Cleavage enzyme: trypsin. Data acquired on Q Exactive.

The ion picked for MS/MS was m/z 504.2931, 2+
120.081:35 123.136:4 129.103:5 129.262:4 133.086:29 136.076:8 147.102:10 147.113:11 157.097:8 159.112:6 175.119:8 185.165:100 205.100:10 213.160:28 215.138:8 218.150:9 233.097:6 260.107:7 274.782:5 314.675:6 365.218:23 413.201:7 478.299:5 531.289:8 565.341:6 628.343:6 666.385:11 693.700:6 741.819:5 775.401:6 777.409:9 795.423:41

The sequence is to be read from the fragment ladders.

At charge 2+, a precursor m/z of 504.2931 gives a neutral mass of 1006.572 Da.

The y ions, taken from the C-terminus, build up from water plus a proton (19.018):
y1 147.113: +128.095 = K
y2 218.150: +71.037 = A
y3 365.218: +147.068 = F
y4 478.299: +113.081 = L/I
y5 565.341: +87.042 = S
y6 666.385: +101.044 = T
y7 795.423: +129.038 = E
Beyond the last y ion, up to the whole peptide (MH+): 212.16 = perhaps L/I + V (order unknown)

Sequence with mass gaps: {212.16}ETSLFAK. Read L as L or I.

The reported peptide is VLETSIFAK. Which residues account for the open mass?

VL accounts for the 212.16 gap (calc. 212.152).
Total: 1006.570 Da calculated, 1006.572 Da from the precursor.

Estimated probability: 99%
Assigned peaks: {"120.081": "Imm-F", "129.103": "y1-H2O", "147.113": "y1", "185.165": "a2", "213.160": "b2", "218.150": "y2", "365.218": "y3", "478.299": "y4", "565.341": "y5", "666.385": "y6", "777.409": "y7-H2O", "795.423": "y7"}